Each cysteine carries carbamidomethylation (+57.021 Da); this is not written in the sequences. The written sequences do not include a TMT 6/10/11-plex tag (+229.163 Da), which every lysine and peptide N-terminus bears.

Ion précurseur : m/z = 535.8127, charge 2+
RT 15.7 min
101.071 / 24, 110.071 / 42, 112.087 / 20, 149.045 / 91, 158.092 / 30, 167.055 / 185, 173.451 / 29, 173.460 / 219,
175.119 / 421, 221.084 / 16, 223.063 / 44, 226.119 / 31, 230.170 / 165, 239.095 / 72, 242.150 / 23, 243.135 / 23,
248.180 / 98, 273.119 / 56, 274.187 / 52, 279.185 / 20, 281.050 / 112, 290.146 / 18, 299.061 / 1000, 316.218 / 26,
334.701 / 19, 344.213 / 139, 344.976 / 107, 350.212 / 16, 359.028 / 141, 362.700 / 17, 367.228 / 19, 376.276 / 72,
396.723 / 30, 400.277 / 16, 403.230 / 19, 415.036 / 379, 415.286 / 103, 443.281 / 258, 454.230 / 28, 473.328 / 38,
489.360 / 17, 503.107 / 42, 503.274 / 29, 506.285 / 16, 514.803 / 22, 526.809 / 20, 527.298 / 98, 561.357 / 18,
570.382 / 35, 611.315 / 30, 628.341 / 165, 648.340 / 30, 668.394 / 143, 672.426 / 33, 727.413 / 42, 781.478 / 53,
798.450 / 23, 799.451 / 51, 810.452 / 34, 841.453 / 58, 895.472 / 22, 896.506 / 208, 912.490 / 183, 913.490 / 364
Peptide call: NVPQIDR
Conf.: 0.98
Molecular formula: C43[13C]4H80N13[15N]O14; Monoisotopic mass: 1069.6083 Da; Source protein: Ubiquitin carboxyl-terminal hydrolase 8 (USP8, P40818); Position in protein: 403-409; Organism: Homo sapiens; Neutral mass: 1069.611 Da; Order taken from the database: P3-Q4
Fragment annotation: [(175.12, "y1"), (290.15, "y2"), (403.23, "y3"), (628.34, "y5"), (727.41, "y6"), (344.21, "b1"), (443.28, "b2"), (668.39, "b4"), (781.48, "b5"), (896.51, "b6"), (158.09, "y1-NH3"), (273.12, "y2-NH3"), (611.32, "y5-NH3"), (316.22, "a1"), (415.29, "a2"), (526.81, "precursor-H2O++"), (527.30, "precursor-NH3++"), (454.23, "internal PQID"), (101.07, "Imm-Q"), (112.09, "Imm-R-NH3"), (230.17, "intact tag")]

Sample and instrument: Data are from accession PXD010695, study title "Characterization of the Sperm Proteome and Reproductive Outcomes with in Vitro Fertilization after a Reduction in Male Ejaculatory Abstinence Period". This sample is of Homo sapiens origin. Sperm proteins digested with trypsin; label-free LC-MS/MS proteomics and analysis of lysine modifications (trimethyl, butyryl, propionyl, malonyl). Conditions of this sample: material: sperm from semen; clinical group: normal. Protease used: trypsin. Fragment spectra were generated by HCD and measured on Orbitrap Fusion.